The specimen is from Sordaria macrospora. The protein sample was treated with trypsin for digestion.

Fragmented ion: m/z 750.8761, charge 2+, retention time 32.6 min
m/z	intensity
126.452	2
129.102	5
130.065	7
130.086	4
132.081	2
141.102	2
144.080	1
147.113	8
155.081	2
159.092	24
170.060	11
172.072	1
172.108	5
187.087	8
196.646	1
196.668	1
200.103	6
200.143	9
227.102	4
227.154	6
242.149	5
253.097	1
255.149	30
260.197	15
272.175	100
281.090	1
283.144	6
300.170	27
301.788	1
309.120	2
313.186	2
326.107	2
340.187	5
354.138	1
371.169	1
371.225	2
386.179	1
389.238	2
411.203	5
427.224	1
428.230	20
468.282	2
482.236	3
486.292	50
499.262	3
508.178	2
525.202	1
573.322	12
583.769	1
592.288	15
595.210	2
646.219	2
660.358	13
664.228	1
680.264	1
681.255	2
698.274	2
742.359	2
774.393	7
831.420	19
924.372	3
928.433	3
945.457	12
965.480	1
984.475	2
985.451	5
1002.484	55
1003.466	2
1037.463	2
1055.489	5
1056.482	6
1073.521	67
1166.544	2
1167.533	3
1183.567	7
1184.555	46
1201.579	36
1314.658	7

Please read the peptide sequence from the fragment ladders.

The 2+ precursor at m/z 750.8761 corresponds to a neutral mass of 1499.738 Da.

For the y series, read from the C-terminus and start from water plus a proton (19.018):
y1 147.113: +128.095 = K
y2 260.197: +113.084 = L/I
y3 389.238: +129.041 = E
y4 486.292: +97.054 = P
y5 573.322: +87.030 = S
y6 660.358: +87.036 = S
y7 774.393: +114.035 = N
y8 831.420: +57.027 = G
y9 945.457: +114.037 = N
y10 1002.484: +57.027 = G
y11 1073.521: +71.037 = A
y12 1201.579: +128.058 = Q
y13 1314.658: +113.079 = L/I
From: last y ion; to: whole peptide (MH+); difference: 186.09 = W

The b ions, taken from the N-terminus, build up from a proton (1.007):
b2 300.170: +299.163 = possibly L/I + W
b3 428.230: +128.060 = Q
b4 499.262: +71.032 = A
b? 928.433: +429.171 = an open gap

Spectrum assigned to WIQAGNGNSSPELK (calc. 1499.737 Da). The mass differences alone cannot distinguish L from I.

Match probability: 99%
Assigned peaks:
y1 147.113
y2 260.197
y3 389.238
y4 486.292
y5 573.322
y6 660.358
y7 774.393
y8 831.420
y9 945.457
y10 1002.484
y11 1073.521
y12 1201.579
y13 1314.658
b2 300.170
b3 428.230
b4 499.262
b9 928.433
y1-H2O 129.102
y1-NH3 130.086
y3-H2O 371.225
y4-H2O 468.282
y10-H2O 984.475
y10-NH3 985.451
y11-NH3 1056.482
y12-H2O 1183.567
y12-NH3 1184.555
y12-H2O++ 592.288
b3-NH3 411.203
b4-NH3 482.236
a2 272.175
precursor-NH3++ 742.359
internal-GN 172.072
internal-QA-CO 172.108
internal-QA 200.103
internal-PE 227.102
internal-IQ 242.149
internal-IQA 313.186
internal-PEL 340.187
internal-QAGN 371.169
imm W 159.092